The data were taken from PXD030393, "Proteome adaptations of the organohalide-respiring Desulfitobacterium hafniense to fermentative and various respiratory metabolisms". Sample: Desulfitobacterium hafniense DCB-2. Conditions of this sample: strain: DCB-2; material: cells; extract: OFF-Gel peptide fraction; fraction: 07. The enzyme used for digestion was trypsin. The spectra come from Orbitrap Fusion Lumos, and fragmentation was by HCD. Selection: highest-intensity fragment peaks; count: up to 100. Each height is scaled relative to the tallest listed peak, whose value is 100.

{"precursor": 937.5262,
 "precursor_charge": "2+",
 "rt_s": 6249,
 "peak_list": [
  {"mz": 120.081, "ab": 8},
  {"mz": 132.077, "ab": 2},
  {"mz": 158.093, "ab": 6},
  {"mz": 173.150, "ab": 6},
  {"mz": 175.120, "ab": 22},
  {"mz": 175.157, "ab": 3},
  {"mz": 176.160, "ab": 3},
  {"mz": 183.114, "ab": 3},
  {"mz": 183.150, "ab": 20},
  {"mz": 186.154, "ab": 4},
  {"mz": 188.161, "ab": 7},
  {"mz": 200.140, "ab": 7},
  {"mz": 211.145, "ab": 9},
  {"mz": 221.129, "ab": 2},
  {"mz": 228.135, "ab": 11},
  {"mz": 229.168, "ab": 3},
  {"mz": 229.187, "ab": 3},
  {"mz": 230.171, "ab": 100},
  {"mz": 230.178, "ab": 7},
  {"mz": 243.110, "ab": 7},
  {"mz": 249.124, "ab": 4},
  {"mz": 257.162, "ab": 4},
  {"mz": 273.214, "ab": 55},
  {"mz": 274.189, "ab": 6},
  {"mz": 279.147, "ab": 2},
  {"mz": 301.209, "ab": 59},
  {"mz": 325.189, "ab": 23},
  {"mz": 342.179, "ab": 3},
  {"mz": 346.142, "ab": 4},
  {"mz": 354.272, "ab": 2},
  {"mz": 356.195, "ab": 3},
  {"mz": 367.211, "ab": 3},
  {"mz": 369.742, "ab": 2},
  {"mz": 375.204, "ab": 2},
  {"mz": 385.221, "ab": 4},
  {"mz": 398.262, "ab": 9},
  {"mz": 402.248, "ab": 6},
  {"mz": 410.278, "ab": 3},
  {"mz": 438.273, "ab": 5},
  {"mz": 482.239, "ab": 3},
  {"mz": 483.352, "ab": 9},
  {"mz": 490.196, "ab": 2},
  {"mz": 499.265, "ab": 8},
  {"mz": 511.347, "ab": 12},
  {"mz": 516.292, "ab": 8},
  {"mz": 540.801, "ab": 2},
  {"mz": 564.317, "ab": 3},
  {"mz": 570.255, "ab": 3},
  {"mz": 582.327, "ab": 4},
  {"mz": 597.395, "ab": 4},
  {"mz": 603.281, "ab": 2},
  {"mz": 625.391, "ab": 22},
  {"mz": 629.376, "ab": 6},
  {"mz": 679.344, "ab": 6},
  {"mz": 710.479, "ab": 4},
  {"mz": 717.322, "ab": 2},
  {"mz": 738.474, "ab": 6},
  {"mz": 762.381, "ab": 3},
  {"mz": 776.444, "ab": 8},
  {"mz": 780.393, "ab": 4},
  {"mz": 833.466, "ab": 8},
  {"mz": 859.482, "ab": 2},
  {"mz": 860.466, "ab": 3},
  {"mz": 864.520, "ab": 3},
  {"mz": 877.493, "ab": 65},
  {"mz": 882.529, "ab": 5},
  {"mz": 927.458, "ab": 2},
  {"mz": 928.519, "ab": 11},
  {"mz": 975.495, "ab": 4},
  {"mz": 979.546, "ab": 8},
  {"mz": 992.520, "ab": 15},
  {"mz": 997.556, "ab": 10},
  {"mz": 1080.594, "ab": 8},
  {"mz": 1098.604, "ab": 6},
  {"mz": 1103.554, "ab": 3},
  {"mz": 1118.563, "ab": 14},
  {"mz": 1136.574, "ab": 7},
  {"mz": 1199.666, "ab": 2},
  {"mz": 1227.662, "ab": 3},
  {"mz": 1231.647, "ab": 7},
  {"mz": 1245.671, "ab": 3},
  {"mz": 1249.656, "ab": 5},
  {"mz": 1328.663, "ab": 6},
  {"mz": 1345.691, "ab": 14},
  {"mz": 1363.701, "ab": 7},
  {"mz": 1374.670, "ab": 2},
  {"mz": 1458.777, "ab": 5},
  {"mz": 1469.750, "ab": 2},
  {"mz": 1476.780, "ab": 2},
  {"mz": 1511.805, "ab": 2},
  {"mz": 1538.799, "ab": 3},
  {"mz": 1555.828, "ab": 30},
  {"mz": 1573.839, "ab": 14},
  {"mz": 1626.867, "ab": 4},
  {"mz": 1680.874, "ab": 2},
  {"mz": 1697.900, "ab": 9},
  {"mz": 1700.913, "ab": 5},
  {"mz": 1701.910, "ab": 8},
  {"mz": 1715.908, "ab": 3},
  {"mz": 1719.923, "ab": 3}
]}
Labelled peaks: no assignments
Suggested sequence: unassigned